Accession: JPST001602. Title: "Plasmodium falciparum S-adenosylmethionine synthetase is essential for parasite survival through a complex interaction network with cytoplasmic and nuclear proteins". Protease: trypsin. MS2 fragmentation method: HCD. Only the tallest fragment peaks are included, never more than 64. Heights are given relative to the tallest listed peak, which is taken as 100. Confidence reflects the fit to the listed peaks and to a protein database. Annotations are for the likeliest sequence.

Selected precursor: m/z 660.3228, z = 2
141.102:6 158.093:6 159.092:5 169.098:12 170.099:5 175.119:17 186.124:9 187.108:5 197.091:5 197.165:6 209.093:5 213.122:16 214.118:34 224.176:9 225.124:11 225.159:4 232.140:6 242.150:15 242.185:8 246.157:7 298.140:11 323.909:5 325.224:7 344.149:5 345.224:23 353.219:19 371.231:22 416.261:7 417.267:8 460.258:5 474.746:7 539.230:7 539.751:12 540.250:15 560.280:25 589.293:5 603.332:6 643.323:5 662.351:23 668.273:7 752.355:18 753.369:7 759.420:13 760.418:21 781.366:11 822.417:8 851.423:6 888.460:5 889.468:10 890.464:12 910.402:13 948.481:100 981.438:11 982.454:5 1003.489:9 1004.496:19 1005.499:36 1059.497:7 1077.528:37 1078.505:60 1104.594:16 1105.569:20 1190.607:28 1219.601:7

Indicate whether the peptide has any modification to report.
Yes, carbamidomethylation on C9.

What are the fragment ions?
  539.230 y4
  668.273 y5
  781.366 y6
  910.402 y7
  981.438 y8
  1078.505 y9
  539.751 y9²⁺
  242.150 b2
  225.124 b2-NH3
  540.250 y9²⁺+i

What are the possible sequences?
LQPAEIETC(cam)MK - very strong, 99%

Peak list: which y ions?
y4, y5, y6, y7, y8 and y9.

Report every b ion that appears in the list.
b2.

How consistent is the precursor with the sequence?
From the calculated m/z, 660.3203, an error of +3.7 ppm follows.

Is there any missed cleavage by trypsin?
No, none.